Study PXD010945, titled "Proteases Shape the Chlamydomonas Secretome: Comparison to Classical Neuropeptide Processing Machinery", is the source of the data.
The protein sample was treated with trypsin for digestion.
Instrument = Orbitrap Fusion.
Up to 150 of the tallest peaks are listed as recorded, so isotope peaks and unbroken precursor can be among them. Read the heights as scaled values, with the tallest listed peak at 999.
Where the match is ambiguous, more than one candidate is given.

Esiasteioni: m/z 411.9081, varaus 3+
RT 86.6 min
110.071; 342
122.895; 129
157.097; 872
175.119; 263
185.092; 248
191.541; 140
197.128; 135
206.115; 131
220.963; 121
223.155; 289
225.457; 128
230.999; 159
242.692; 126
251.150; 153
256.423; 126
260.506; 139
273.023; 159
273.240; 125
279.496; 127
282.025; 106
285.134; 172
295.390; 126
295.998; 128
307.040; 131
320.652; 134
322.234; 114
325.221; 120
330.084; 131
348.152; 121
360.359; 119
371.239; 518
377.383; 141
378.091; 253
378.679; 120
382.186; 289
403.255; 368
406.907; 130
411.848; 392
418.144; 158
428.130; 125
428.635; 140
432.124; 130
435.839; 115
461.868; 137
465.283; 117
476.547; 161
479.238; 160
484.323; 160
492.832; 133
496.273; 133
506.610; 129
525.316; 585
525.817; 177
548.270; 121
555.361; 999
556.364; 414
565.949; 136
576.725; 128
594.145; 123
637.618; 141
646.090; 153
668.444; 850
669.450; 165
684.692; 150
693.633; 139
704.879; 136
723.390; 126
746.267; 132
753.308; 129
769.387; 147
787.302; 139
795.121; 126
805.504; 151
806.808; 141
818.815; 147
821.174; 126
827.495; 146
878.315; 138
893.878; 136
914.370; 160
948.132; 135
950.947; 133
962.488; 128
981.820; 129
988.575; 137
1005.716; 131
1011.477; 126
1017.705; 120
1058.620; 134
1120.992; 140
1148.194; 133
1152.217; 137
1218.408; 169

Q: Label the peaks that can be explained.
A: 175.119 y_1, 371.239 y_3, 484.323 y_4, 555.361 y_5, 668.444 y_6, 805.504 y_7, 403.255 y_7++, 525.316 y_9++, 185.092 b_2, 157.097 a_2, 382.186 int PFH, 479.238 int PPFH, 110.071 imm(H), 525.817 y_9++ iso1, 556.364 y_5 iso1, 669.450 y_6 iso1

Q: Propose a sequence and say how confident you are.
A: SPPFHIAIPVR - 99%